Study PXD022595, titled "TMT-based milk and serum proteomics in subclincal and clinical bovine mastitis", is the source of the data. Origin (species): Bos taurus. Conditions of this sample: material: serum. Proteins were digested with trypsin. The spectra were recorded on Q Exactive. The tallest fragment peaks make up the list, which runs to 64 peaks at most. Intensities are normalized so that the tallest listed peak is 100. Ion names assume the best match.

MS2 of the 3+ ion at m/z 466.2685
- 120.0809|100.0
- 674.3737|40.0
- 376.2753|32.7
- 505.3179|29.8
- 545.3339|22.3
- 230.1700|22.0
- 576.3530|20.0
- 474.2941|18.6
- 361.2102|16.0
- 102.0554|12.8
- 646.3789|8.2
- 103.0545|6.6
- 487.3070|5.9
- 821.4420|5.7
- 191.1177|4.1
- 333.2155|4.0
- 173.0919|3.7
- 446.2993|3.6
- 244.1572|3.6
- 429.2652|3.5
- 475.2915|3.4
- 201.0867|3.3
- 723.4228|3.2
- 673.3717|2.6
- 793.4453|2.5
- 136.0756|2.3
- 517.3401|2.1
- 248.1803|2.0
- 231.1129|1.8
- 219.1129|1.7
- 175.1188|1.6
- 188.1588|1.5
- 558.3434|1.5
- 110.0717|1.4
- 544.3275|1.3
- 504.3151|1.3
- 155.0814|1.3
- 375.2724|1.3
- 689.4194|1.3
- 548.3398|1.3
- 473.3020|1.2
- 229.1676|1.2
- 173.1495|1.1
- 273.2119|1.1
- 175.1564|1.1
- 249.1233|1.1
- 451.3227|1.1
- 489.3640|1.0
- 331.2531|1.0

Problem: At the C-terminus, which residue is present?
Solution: That is lysine (K).

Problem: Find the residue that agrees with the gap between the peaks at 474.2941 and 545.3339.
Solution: The difference is 71.0398, which corresponds to alanine (A), residue mass 71.0371.

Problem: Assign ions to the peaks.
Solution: 376.2753 = y1 | 505.3179 = y2 | 576.3530 = y3 | 723.4228 = y4 | 361.2102 = b1 | 474.2941 = b2 | 545.3339 = b3 | 674.3737 = b4 | 821.4420 = b5 | 487.3070 = y2-H2O | 244.1572 = y2-H2O^2 | 558.3434 = y3-H2O | 333.2155 = a1 | 446.2993 = a2 | 517.3401 = a3 | 646.3789 = a4 | 793.4453 = a5 | 173.0919 = int(AE-CO) | 191.1177 = int(FA-CO) | 201.0867 = int(AE) | 219.1129 = int(FA) | 102.0554 = immonium E | 120.0809 = immonium F | 230.1700 = intact tag

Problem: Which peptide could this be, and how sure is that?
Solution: (+229.16)-MIAEFAEK(+229.16) [99%]

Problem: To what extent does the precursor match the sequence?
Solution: m/z (calc) = 466.2685; error = -0.1 ppm.

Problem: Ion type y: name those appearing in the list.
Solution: y1, y2, y3 and y4.